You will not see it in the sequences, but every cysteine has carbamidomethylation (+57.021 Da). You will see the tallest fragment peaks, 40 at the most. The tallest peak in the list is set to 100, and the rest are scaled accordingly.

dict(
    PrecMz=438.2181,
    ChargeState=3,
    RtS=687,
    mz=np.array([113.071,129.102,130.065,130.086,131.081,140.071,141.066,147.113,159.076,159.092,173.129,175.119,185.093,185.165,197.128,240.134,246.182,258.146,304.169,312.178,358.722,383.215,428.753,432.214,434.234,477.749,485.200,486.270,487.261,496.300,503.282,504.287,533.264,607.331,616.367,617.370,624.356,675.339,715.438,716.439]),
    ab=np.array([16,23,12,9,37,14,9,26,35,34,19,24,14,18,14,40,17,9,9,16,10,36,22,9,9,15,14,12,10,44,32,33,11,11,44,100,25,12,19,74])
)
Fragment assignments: 159.092 -> imm W | 175.119 -> y1 | 304.169 -> y5-NH3 2+ | 312.178 -> y2 | 383.215 -> y3 | 432.214 -> parent-H2O 3+ | 434.234 -> y7 2+ | 477.749 -> y8 2+ | 485.200 -> b5-H2O | 496.300 -> y4 | 533.264 -> y9-H2O 2+ | 607.331 -> y5-NH3 | 624.356 -> y5
Peptide call: QTESGWQLAHR
Assignment confidence: very high
PTMs: none | Formula: C56H85N19O18 | Calculated monoisotopic mass: 1311.6320 Da | Matched intensity: 27% | Measured neutral mass: 1311.632 Da | Order not fixed by the main ion series: Q1-E3, G5-W6

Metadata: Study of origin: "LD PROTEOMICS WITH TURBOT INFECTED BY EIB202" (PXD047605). The material is from Scophthalmus maximus. Conditions of this sample: material: liver lipid droplets; time: 48 hours post-injection; treatment: PBS injection (control). The sample was digested using trypsin. Spectra were acquired by HCD fragmentation; the instrument was Q Exactive HF.